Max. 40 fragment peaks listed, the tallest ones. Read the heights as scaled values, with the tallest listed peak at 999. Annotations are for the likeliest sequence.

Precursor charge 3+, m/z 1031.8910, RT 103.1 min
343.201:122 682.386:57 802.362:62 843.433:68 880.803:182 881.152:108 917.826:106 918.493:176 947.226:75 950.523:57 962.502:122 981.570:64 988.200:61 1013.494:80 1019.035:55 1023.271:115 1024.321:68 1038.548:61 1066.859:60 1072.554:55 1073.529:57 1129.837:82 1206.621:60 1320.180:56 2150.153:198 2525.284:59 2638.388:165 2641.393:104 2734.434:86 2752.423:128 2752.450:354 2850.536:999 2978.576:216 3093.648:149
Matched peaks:
- y3 +VQP, 343.201
- b17 2+, 962.502
- b18 2+ +L, 1019.035
- b19 +L, 2150.153
- b22 +FNN, 2525.284
- b23 +L, 2638.388
- b25 +IV, 2850.536
- b26 +Q, 2978.576
- b24-NH3, 2734.434
- parent, 3093.648
Assignment: QVQQTLEQEEGKPLVTDLLFNNLIVQP
Confidence in the match: strong
Lower-ranked matches: n/a
Mods: none; Molecular formula: C138H225N35O45; Monoisotopic mass: 3092.6394 Da; Matched intensity: 49%; Residues whose order the peaks leave open: Q1-D17, F20-N22

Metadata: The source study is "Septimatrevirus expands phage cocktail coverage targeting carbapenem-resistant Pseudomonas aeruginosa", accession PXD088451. The protein sample was treated with trypsin for digestion. Instrument for these spectra: timsTOF HT.